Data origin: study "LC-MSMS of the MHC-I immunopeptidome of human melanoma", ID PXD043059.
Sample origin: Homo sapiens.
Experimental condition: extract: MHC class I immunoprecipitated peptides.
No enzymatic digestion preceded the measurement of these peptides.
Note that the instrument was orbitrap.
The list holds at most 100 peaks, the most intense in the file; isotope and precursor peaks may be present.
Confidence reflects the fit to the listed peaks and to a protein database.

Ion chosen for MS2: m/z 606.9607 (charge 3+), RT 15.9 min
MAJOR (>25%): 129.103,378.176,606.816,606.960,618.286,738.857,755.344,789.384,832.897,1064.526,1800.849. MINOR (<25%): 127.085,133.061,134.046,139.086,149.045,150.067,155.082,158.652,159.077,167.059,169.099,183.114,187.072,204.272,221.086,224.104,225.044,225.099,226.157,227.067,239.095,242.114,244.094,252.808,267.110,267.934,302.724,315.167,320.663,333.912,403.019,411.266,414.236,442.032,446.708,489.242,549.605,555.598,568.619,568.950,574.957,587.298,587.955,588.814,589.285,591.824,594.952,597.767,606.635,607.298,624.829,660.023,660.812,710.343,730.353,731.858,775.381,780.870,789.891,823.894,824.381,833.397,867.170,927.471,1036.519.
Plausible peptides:
#1 GPSTGVRQGSHHEQARD: 0.99
Mods: none
Formula: C72H115N29O27
Theoretical neutral mass: 1817.8517 Da
Mass error: +4.7 ppm
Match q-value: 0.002
Protein match: Filaggrin (FLG, P20930)
Neutral mass: 1817.860 Da
Peak annotations: p^3 (606.960), y15^2 (832.897), y5 (618.286), y6^2 (378.176), y13^2 (738.857), y6 (755.344), y14^2 (789.384), b11 (1064.526), a2 (127.085), p^3+i (607.298), y16^3 (587.955), y15-NH3^2 (824.381), b2 (155.082), b10 (927.471), y4 (489.242), y15-H2O^2 (823.894), y12^2 (710.343), y15^2+i (833.397), y7^2 (446.708), y11^2 (660.812), b3-H2O (224.104), y14-NH3^2 (780.870), y15^3 (555.598), y14^2+i (789.891), internal HE (267.110), b3 (242.114), internal TG (159.077), y1 (134.046), internal SH (225.099)